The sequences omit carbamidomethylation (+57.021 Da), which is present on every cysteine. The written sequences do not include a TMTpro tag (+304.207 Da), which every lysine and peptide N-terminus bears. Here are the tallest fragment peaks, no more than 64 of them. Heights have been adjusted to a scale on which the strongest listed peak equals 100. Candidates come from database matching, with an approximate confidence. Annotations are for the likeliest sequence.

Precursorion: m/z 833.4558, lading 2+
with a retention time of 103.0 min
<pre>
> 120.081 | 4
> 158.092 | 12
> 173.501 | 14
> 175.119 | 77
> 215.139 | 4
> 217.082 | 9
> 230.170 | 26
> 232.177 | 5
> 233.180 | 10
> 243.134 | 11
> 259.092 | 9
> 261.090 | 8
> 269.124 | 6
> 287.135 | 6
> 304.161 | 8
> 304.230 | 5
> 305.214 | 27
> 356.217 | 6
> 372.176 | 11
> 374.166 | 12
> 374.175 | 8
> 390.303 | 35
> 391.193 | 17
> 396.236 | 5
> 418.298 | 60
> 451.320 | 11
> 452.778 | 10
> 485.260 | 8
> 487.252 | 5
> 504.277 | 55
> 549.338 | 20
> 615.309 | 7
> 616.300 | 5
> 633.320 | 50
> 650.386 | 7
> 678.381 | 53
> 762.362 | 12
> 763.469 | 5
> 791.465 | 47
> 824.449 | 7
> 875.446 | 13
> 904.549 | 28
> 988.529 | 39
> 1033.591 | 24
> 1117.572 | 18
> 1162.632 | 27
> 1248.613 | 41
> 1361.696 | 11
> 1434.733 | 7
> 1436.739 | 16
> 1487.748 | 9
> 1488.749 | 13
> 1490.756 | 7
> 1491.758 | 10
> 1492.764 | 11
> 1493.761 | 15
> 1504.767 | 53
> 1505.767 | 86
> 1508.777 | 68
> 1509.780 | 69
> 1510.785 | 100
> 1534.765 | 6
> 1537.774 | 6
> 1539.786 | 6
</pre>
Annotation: y1 at 175.12 | y2 at 304.16 | y3 at 391.19 | y4 at 504.28 | y5 at 633.32 | y6 at 762.36 | y7 at 875.45 | y8 at 988.53 | y9 at 1117.57 | y10 at 1248.61 | b1 at 418.30 | b2 at 549.34 | b3 at 678.38 | b4 at 791.47 | b5 at 904.55 | b6 at 1033.59 | b7 at 1162.63 | y1-NH3 at 158.09 | y2-NH3 at 287.14 | y3-NH3 at 374.17 | y4-NH3 at 487.25 | y5-H2O at 615.31 | a1 at 390.30 | a3 at 650.39 | a4 at 763.47 | precursor-H2O++ at 824.45 | internal-EL-CO at 215.14 | internal-SE at 217.08 | internal-EL at 243.13 | internal-EE at 259.09 | internal-ME at 261.09 | internal-ELL at 356.22 | internal-LEE at 372.18 | internal-MEL at 374.18 | internal-ELLE at 485.26 | whole tag at 305.21
Match: LMELLEEISER
Reliability: very high
Competing matches: none in contention
Modifications: only the fixed ones
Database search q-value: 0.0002
Measured neutral mass: 1664.897 Da
Order taken from the database: none

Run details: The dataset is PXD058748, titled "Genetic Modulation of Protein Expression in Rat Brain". The sample was prepared from Rattus norvegicus. Conditions of this sample: material: whole brain. Proteins were digested with trypsin. Spectra from Orbitrap Fusion, fragmentation method HCD.